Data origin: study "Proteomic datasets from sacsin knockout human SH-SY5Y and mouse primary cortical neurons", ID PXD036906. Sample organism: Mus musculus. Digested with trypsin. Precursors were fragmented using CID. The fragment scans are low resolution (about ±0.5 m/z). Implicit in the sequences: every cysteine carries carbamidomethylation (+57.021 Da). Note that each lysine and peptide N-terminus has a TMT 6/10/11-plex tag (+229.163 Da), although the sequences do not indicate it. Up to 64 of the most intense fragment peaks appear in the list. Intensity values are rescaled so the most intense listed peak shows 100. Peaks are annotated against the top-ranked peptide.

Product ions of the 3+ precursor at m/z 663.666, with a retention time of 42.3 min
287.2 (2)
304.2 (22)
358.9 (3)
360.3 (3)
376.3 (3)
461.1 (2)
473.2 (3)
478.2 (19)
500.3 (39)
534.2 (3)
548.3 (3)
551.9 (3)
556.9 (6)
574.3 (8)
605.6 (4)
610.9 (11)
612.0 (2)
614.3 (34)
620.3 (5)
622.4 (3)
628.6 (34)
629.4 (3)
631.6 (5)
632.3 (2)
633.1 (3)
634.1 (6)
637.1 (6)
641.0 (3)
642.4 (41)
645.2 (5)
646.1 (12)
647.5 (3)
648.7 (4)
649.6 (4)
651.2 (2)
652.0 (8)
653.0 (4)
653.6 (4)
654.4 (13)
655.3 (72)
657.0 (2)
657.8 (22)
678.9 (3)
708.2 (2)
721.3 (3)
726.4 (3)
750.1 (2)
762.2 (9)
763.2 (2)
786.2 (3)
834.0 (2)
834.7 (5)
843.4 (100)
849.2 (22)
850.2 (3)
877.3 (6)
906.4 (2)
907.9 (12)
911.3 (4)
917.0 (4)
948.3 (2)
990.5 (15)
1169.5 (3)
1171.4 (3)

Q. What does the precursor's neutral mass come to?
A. 1987.976 Da, found by subtracting 1.00728 from the m/z and multiplying the difference by 3.

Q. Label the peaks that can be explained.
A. 304.2 (y2 +ER), 762.2 (y6), 877.3 (y7 +D), 990.5 (y8 +L), 500.3 (b7++), 556.9 (b8++ +L), 614.3 (b9++ +D), 843.4 (b13++), 907.9 (b14++ +E), 287.2 (y2-NH3), 763.2 (y6 iso1)

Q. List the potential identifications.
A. RPSSLNDLDQSQDER, probability 99%

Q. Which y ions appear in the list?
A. y2, y6, y7 and y8.